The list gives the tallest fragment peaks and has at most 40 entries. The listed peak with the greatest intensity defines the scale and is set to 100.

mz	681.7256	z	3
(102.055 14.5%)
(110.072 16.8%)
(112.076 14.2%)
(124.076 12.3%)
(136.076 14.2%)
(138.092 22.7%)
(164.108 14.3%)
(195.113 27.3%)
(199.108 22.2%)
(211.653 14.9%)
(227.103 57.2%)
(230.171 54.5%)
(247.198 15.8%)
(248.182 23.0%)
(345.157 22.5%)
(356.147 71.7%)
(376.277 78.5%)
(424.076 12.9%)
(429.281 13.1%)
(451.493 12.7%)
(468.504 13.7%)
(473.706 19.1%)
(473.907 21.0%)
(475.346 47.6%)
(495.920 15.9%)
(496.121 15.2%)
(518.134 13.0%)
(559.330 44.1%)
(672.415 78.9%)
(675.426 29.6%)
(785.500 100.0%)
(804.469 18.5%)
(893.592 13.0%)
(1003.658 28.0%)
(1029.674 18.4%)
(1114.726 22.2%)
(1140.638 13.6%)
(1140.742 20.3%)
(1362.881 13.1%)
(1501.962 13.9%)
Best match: (tmt)-LSELLPEEVEAEVK(tmt) (99%)
Formula: C86[13C]8H157N17[15N]2O30
Theoretical neutral mass: 2042.1553 Da
Bond coverage: 8 of 13
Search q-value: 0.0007
From protein: Nucleolar protein 58 (NOP58, Q9Y2X3)
Location: 222-235
Measured neutral mass: 2042.155 Da
Residues whose order the peaks leave open: L1-E3, P6-E8, A11-E12
Fragment matches:
376.277 → y1
475.346 → y2
675.426 → y4
804.469 → y5
559.330 → b3
672.415 → b4
785.500 → b5
1140.638 → b8
356.147 → internal PEE
102.055 → immonium E
230.171 → intact tag

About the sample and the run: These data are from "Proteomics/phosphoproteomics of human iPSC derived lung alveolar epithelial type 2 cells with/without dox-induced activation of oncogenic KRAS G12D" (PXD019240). Taxonomy: Homo sapiens. Conditions of this sample: strain: iPSC line with NKX2-1 GFP and SFTPC tdTomato reporters; material: iPSC-derived alveolar epithelial type 2 cells; genotype: doxycycline-inducible KRAS G12D in AAVS1; extract: whole proteome; tmt mix: doxycycline vs vehicle. Proteins were cut into peptides with trypsin. MS/MS acquired on Q Exactive HF-X. Fragment peaks have been charge-reduced to 1+ wherever their charge could be determined.